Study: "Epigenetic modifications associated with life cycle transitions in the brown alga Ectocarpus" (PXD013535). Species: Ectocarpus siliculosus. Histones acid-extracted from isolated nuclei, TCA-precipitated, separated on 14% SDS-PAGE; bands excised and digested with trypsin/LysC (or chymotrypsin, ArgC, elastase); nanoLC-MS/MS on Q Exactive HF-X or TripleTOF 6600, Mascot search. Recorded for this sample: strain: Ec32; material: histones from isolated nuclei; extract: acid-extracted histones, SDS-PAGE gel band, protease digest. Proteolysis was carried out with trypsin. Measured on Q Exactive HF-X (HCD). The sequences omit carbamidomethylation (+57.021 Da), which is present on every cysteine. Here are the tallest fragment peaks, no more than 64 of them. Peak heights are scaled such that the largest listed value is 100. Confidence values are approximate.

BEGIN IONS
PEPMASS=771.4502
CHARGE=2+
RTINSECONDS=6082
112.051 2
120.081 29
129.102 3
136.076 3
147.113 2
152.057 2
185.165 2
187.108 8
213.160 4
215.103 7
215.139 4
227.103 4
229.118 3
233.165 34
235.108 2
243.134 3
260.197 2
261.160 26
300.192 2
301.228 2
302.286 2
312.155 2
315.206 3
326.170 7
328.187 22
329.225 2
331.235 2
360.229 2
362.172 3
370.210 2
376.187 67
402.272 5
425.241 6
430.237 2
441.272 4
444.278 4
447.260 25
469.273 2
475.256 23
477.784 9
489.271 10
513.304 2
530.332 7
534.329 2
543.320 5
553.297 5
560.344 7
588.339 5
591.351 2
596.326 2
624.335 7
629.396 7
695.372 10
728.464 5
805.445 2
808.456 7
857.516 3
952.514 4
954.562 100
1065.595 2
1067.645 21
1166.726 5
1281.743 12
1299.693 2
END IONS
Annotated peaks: 147.113 (y1 +K), 260.197 (y2 +L), 331.235 (y3 +A), 402.272 (y4 +A), 530.332 (y5 +Q), 629.396 (y6 +V), 728.464 (y7 +V), 857.516 (y8 +E), 954.562 (y9 +P), 477.784 (y9^2+), 1067.645 (y10 +L), 534.329 (y10^2+), 1166.726 (y11 +V), 1281.743 (y12 +D), 261.160 (b2 +FL), 376.187 (b3 +D), 475.256 (b4 +V), 588.339 (b5 +L), 129.102 (y1-H2O), 513.304 (y5-NH3), 469.273 (y9-NH3^2+), 233.165 (a2), 447.260 (a4), 560.344 (a5), 185.165 (VL-CO internal), 187.108 (DV-CO internal), 213.160 (VL internal), 215.103 (DV internal), 227.103 (PE internal), 229.118 (LD internal), 326.170 (PEV internal), 328.187 (LDV internal), 370.210 (VQAA internal), 425.241 (DVLP internal), 441.272 (LDVL internal), 553.297 (PEVVQ internal), 624.335 (PEVVQA internal), 120.081 (imm. F)
Call: FLDVLPEVVQAALK (confident)
Modifications: none | Molecular formula: C73H120N16O20 | Precursor error: -0.4 ppm | Bond coverage: 12 of 13 | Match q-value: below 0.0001 | Protein's organism: Ectocarpus siliculosus
Probably co-isolated: LESFIFDVFPLSK/2 at m/z 771.42, with 243.134 (b2), 591.351 (y5), 805.445 (y7), 952.514 (y8), 1065.595 (y9), 1299.693 (y11)